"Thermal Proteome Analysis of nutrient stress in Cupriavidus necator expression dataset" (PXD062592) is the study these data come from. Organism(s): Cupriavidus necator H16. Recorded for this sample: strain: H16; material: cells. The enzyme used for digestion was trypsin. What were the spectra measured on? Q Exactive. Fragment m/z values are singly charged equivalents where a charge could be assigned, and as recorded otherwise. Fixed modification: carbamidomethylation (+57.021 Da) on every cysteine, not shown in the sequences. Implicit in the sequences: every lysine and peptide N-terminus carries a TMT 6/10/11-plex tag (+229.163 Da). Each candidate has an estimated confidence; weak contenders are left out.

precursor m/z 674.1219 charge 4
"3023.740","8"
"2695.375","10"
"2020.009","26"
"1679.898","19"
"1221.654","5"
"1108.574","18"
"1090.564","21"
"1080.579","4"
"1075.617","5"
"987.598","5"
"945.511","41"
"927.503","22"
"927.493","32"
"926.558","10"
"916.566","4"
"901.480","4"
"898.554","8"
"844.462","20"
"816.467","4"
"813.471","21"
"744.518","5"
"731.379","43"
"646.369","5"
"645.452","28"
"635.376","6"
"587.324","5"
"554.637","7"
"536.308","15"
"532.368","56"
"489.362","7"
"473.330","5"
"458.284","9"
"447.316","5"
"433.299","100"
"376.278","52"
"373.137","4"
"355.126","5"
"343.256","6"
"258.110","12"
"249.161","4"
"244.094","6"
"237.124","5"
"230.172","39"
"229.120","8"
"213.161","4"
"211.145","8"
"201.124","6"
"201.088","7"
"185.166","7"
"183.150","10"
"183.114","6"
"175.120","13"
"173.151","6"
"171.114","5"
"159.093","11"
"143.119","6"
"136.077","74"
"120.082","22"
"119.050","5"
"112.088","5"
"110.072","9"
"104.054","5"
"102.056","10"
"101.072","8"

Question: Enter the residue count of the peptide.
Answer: It contains 22 residues.

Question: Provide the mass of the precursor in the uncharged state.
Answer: M = (m/z − 1.00728) × 4 = 2692.458 Da.

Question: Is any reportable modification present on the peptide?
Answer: No, nothing to report.

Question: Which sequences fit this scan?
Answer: LDESGITYIGAEVEAGDVLVGK (prob. 0.99)

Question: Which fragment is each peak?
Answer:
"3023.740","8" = ?
"2695.375","10" = ?
"2020.009","26" = ?
"1679.898","19" = ?
"1221.654","5" = b9
"1108.574","18" = b8
"1090.564","21" = b8-H2O
"1080.579","4" = a8
"1075.617","5" = ?
"987.598","5" = y8
"945.511","41" = b7
"927.503","22" = b7-H2O
"927.493","32" = ?
"926.558","10" = ?
"916.566","4" = y7
"901.480","4" = ?
"898.554","8" = y7-H2O
"844.462","20" = b6
"816.467","4" = a6
"813.471","21" = ?
"744.518","5" = y5
"731.379","43" = b5
"646.369","5" = ?
"645.452","28" = y4
"635.376","6" = ?
"587.324","5" = b3
"554.637","7" = ?
"536.308","15" = ?
"532.368","56" = y3
"489.362","7" = ?
"473.330","5" = ?
"458.284","9" = b2
"447.316","5" = ?
"433.299","100" = y2
"376.278","52" = y1
"373.137","4" = internal-EAGD
"355.126","5" = ?
"343.256","6" = b1
"258.110","12" = internal-GAE
"249.161","4" = ?
"244.094","6" = internal-AGD
"237.124","5" = ?
"230.172","39" = intact tag
"229.120","8" = internal-EV
"213.161","4" = internal-VL
"211.145","8" = ?
"201.124","6" = internal-EV-CO
"201.088","7" = internal-AE
"185.166","7" = internal-VL-CO
"183.150","10" = ?
"183.114","6" = ?
"175.120","13" = ?
"173.151","6" = ?
"171.114","5" = internal-GI
"159.093","11" = ?
"143.119","6" = internal-GI-CO
"136.077","74" = imm(Y)
"120.082","22" = ?
"119.050","5" = ?
"112.088","5" = ?
"110.072","9" = ?
"104.054","5" = ?
"102.056","10" = imm(E)
"101.072","8" = ?

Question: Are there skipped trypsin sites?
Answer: Missed sites: 0.